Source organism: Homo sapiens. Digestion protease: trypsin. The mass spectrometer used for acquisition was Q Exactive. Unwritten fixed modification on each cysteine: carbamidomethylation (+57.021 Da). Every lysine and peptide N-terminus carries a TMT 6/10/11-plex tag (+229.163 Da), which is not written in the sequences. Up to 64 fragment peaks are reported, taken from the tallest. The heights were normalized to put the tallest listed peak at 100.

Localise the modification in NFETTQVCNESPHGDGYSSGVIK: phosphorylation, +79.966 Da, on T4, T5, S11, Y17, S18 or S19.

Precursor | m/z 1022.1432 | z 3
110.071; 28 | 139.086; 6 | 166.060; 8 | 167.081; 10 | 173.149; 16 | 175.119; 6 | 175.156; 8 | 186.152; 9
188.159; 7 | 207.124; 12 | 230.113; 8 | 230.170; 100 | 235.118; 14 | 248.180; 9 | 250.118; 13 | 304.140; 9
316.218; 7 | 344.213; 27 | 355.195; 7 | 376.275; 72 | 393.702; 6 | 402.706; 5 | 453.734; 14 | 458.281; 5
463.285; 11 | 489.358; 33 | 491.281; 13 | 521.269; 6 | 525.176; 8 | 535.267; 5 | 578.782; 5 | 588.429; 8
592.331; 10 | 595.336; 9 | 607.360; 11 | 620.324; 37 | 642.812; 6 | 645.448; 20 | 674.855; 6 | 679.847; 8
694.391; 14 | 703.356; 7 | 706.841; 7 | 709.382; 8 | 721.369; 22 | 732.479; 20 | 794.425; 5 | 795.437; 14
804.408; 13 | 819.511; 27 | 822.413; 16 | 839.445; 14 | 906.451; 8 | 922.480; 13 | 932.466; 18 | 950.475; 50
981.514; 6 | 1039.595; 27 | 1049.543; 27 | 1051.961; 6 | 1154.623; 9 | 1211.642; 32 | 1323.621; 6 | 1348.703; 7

When tested against b_6 at 950.475, b_7 at 1049.543 and b_9 at 1323.621, the placement at S11 holds and the placement at T5 does not. On the basis of y_8 at 1039.595, y_9 at 1154.623 and y_10 at 1211.642, the site that fits is S11, not Y17. The evidence from b_4 at 721.369, b_6 at 950.475 and b_7 at 1049.543 fits S11 and not T4. The site is S11: NFETTQVCNES(ph)PHGDGYSSGVIK.

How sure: 99%
What each peak is:
ion	m/z
H immonium	110.071
internal PH-CO	207.124
internal TQ	230.113
intact tag	230.170
internal PH	235.118
a_1	316.218
b_1	344.213
y_1	376.275
a_2	463.285
y_2	489.358
b_2	491.281
y_3	588.429
a_3	592.331
b_3	620.324
y_4	645.448
y_11++	674.855
b_4-H2O	703.356
b_4	721.369
y_5	732.479
a_5	794.425
b_5-H2O	804.408
y_6	819.511
b_5	822.413
a_6	922.480
b_6-H2O	932.466
b_6	950.475
y_8	1039.595
b_7	1049.543
y_9	1154.623
y_10	1211.642
b_9	1323.621
y_11	1348.703